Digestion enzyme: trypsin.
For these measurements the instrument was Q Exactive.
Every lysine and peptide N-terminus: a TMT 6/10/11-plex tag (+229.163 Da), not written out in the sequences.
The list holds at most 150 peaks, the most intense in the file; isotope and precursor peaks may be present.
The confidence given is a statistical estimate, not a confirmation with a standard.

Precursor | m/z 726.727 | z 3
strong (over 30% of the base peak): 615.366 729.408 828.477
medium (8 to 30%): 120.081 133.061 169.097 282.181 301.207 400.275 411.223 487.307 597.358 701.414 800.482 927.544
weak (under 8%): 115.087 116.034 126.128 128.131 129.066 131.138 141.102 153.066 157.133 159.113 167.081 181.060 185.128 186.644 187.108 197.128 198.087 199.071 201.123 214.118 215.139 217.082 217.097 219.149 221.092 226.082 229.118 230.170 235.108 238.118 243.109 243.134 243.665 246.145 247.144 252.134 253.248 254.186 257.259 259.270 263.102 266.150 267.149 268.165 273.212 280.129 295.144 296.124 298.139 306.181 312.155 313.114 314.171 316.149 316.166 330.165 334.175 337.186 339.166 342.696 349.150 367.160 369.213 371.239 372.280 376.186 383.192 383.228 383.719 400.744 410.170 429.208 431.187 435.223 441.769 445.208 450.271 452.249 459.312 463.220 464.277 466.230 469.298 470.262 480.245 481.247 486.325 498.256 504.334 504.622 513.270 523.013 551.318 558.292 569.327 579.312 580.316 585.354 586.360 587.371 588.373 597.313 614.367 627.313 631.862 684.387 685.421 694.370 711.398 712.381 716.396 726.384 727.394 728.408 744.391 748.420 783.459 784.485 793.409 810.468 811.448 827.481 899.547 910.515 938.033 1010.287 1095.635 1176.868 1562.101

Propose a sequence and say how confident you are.
#1 AVSQNVVPALESVFFDLN | 0.99

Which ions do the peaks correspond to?
y(1)-NH3 116.03
immonium F 120.08
reporter ion 126.13
reporter ion 128.13
reporter ion 131.14
y(1) 133.06
internal PA-CO 141.10
internal AL-CO 157.13
internal VS-CO 159.11
internal PA 169.10
internal AL 185.13
internal VS 187.11
internal VP 197.13
internal ES-H2O 199.07
internal NV 214.12
internal LE-CO 215.14
internal ES 217.08
internal VF-CO 219.15
y(2)-NH3 229.12
cleaved tag 230.17
internal FD-CO 235.11
internal QN 243.11
internal LE 243.13
y(2) 246.15
internal VF 247.14
internal FD 263.10
internal FF-CO 267.15
internal VPA 268.17
a(1) 273.21
internal PAL 282.18
internal FF 295.14
internal ESV-H2O 298.14
b(1) 301.21
internal LES-H2O 312.16
internal ALE 314.17
internal ESV 316.15
internal SVF-H2O 316.17
internal LES 330.17
internal SVF 334.18
a(2) 372.28
internal FDL 376.19
b(2) 400.28
internal FFD 410.17
internal PALE 411.22
internal VSQN 429.21
a(3) 459.31
internal ESVF 463.22
b(3)-H2O 469.30
internal SVFF 481.25
b(3) 487.31
internal PALES 498.26
a(4) 587.37
a(4) 13C 588.37
b(4)-H2O 597.36
b(4) 615.37
a(5) 701.41
b(5)-H2O 711.40
b(5)-NH3 712.38
b(5) 729.41
a(6) 800.48
b(6)-H2O 810.47
b(6)-NH3 811.45
b(6) 828.48
a(7) 899.55
b(7)-NH3 910.52
b(7) 927.54
b(9) 1095.64

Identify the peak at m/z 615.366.
The ion observed at m/z 615.366 is b(4). It represents the first 4 residues (AVSQ), charge 1+.

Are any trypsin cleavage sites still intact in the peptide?
The peptide contains none.

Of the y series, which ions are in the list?
y1 and y2.

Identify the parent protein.
Seed linoleate 9S-lipoxygenase-3 (LOX1.3, P09918, Pisum sativum), residues 282 to 299 (other genes whose proteins hold it: 1).